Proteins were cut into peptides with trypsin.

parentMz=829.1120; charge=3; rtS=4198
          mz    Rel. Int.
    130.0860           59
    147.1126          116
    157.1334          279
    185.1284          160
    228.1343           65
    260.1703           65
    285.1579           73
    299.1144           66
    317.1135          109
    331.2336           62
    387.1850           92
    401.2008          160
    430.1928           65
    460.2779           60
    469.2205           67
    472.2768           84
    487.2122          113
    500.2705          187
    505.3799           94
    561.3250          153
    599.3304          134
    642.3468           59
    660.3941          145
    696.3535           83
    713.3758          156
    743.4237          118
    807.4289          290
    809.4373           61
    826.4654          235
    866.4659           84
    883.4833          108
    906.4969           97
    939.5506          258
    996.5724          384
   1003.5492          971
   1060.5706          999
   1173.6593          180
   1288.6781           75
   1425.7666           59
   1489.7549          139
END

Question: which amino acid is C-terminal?
K (lysine).

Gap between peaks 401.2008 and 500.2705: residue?
gap=99.0697; residue=valine (V); residue mass=99.0684

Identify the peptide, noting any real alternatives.
AITDVVNIGIGGSDLGPVM(ox)VTEALK (confidence 0.99)

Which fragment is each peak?
147.1126 is y1 | 331.2336 is y3 | 460.2779 is y4 | 561.3250 is y5 | 660.3941 is y6 | 807.4289 is y7 | 906.4969 is y8 | 1003.5492 is y9 | 1060.5706 is y10 | 1173.6593 is y11 | 1288.6781 is y12 | 1489.7549 is y15 | 185.1284 is b2 | 401.2008 is b4 | 500.2705 is b5 | 713.3758 is b7 | 826.4654 is b8 | 883.4833 is b9 | 996.5724 is b10 | 1425.7666 is b15 | 130.0860 is y1-NH3 | 939.5506 is y9-CH4SO | 696.3535 is b7-NH3 | 809.4373 is b8-NH3 | 866.4659 is b9-NH3 | 157.1334 is a2 | 472.2768 is a5 | 228.1343 is int(NI) | 285.1579 is int(NIG)

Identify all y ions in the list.
y1, y3, y4, y5, y6, y7, y8, y9, y10, y11, y12 and y15.

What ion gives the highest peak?
m/z 1060.5706: y10, the last 10 residues (GPVMVTEALK), charge 1+.